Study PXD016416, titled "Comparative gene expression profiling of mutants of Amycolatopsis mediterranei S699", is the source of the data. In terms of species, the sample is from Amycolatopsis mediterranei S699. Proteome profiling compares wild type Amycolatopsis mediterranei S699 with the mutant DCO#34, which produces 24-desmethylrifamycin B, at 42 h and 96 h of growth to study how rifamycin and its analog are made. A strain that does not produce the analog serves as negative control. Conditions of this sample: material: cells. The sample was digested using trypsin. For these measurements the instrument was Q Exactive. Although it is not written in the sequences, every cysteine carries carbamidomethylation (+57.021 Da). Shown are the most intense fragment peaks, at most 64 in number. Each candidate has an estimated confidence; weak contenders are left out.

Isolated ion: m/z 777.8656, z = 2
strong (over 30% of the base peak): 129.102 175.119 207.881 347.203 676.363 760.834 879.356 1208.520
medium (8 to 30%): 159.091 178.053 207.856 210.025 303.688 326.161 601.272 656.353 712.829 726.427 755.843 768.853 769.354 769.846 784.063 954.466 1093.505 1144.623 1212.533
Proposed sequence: WREEYDTLDTAR
P(correct): 0.99
Chemical formula: C67H99N19O24
Precursor mass error: +3.6 ppm
Cleavages seen: 6 of 11
Observed mass: 1553.717 Da
Annotated peaks: 175.119 y1; 347.203 y3; 676.363 y6; 954.466 y8; 1212.533 y10; 601.272 b4; 879.356 b6; 1093.505 b8; 1208.520 b9; 326.161 b2-NH3; 768.853 prec-H2O^2; 769.354 prec-NH3^2; 159.091 immonium W